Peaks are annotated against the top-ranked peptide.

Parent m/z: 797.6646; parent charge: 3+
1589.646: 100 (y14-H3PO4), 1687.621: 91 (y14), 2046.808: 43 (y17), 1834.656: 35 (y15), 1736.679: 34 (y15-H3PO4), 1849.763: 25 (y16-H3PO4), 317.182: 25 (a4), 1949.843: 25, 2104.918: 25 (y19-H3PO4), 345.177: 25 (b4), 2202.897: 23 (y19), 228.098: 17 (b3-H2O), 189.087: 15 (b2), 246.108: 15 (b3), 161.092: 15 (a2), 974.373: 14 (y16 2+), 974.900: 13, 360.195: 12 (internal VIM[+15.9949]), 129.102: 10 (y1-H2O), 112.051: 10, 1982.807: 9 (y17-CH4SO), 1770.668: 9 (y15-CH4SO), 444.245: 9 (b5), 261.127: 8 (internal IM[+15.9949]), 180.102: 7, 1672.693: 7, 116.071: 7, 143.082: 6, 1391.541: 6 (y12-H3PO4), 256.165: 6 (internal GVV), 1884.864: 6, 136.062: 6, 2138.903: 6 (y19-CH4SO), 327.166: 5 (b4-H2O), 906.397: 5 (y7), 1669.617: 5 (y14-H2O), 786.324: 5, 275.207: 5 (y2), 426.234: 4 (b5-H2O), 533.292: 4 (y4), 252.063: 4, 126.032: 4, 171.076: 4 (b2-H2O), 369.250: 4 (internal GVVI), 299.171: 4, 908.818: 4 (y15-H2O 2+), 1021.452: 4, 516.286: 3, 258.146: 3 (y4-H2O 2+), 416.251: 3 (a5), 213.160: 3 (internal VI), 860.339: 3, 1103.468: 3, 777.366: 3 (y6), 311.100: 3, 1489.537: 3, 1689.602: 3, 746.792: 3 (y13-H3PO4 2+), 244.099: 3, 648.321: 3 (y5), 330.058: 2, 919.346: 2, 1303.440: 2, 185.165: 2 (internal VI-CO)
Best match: STGVVIM[+15.9949]PTGES[+79.9663]DDEEDEEKK
Certainty: confident
Not ruled out: none
Mods: oxidation on M7 and phosphorylation on S12
Calculated mass: 2389.9720 Da
Mass error: -0.0 ppm
Explained intensity: 83%
Bond coverage: 11 of 20
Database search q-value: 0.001
Protein's organism: Exaiptasia diaphana
Order taken from the database: S1-T2, P8-D14

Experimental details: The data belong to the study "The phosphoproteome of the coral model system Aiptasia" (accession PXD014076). The sample was prepared from Exaiptasia diaphana. Phosphoproteomics of the sea anemone Aiptasia comparing aposymbiotic (symbiont-free) and symbiotic anemones. Sample conditions: material: whole anemones; extract: TiO2 phosphopeptide enrichment after high pH fractionation. Proteolysis: trypsin. Processing: isotope clusters collapsed and converted to charge 1; other peaks left as measured.